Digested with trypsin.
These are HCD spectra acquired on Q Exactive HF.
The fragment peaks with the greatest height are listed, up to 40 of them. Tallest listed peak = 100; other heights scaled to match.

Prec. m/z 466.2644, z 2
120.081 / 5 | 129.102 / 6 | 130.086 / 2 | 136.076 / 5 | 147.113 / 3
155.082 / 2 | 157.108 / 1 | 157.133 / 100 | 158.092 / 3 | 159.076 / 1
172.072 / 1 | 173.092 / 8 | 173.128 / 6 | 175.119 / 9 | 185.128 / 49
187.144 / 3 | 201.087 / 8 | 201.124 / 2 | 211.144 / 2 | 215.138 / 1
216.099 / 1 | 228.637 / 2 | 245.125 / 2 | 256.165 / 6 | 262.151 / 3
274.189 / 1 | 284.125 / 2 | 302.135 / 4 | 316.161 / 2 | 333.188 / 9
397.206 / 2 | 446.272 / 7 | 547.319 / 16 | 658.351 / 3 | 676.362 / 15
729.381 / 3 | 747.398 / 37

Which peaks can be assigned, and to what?
157.13 (a2); 185.13 (b2); 747.40 (y7); 547.32 (y5); 676.36 (y6); 333.19 (y3); 175.12 (y1); 173.09 (internal-AE-CO); 201.09 (internal-AE); 446.27 (y4); 256.17 (b3); 302.14 (internal-AET); 729.38 (y7-H2O); 262.15 (y2); 187.14 (internal-TI-CO); 158.09 (y1-NH3); 658.35 (y6-H2O); 316.16 (y3-NH3); 245.13 (y2-NH3); 284.13 (internal-AET-H2O); 215.14 (internal-TI); 157.11 (y1-H2O); 159.08 (internal-AS)

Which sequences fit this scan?
ALAETIASR
Confidence in the match: confident, 99%
Not ruled out: none